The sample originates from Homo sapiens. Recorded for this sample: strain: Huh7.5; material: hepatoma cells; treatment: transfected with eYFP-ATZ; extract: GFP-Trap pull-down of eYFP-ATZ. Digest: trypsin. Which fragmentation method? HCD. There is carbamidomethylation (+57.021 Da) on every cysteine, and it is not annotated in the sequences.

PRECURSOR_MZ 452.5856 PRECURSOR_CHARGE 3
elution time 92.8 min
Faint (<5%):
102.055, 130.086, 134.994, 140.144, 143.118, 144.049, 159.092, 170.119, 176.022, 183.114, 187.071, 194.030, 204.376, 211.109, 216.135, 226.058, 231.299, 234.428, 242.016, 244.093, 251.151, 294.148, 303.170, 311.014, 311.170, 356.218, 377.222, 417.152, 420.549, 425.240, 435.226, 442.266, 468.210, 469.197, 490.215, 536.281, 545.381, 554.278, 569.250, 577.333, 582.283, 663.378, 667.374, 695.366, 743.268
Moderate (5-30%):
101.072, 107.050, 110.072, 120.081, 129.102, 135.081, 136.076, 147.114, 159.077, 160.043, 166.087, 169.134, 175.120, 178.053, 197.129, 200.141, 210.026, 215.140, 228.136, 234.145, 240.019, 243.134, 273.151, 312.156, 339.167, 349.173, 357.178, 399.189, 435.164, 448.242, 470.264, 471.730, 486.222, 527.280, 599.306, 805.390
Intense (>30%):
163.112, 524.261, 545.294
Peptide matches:
* IENLELVPVDSK: almost certain
Modifications: none | Molecular formula: C60H102N14O21 | Backbone bonds with an ion: 9 of 11 | Source protein: Villin-1 (VIL1, P09327) | Residues: 405-416 | Stretches of unproven order: I1-E2, L6-V7
Explained peaks: 147.114 = y1 | 234.145 = y2 | 349.173 = y3 | 448.242 = y4 | 545.294 = y5 | 273.151 = y5^2+ | 243.134 = b2 | 357.178 = b3 | 470.264 = b4 | 599.306 = b5 | 129.102 = y1-H2O | 130.086 = y1-NH3 | 216.135 = y2-H2O | 166.087 = y3-H2O^2+ | 527.280 = y5-H2O | 339.167 = b3-H2O | 582.283 = b5-NH3 | 695.366 = b6-NH3 | 215.140 = a2 | 442.266 = a4 | 312.156 = int(PVD) | 356.218 = int(LEL) | 399.189 = int(PVDS) | 486.222 = int(ENLE) | 102.055 = imm. E